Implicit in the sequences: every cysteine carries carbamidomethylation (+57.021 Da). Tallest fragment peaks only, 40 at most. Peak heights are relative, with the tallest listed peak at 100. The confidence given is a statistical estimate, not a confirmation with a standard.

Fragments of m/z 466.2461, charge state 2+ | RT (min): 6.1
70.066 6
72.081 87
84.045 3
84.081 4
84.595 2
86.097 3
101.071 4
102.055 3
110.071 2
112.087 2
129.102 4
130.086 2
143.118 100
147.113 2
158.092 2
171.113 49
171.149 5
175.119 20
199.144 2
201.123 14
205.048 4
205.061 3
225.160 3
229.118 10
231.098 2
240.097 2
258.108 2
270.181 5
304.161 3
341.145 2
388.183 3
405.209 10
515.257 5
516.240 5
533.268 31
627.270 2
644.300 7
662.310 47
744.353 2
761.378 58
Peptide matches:
1) AVVEQTER 99%
Modified residues: none
Molecular formula: C38H66N12O15
Monoisotopic mass: 930.4771 Da
Error: +0.6 ppm
Cleavages seen: 6 of 7
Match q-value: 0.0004
Order taken from the database: A1-V2
Assignments: {"imm V": 72.081, "imm E-18": 84.045, "imm Q": 101.071, "imm E": 102.055, "imm R-17": 112.087, "a2": 143.118, "y1-17": 158.092, "b2": 171.113, "int. VV-28": 171.149, "y1": 175.119, "int. VV": 199.144, "int. VE-28": 201.123, "int. VE": 229.118, "int. TE": 231.098, "int. EQ-18": 240.097, "int. EQ": 258.108, "b3": 270.181, "y2": 304.161, "y3-17": 388.183, "y3": 405.209, "y4-18": 515.257, "y4-17": 516.240, "y4": 533.268, "y5-18": 644.300, "y5": 662.310, "y6-17": 744.353, "y6": 761.378}

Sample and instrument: Biological source: Mus musculus. Sample conditions: treatment: IgG control pull-down. Enzymatic digestion was performed using trypsin. Fragmentation: HCD; instrument: Q Exactive.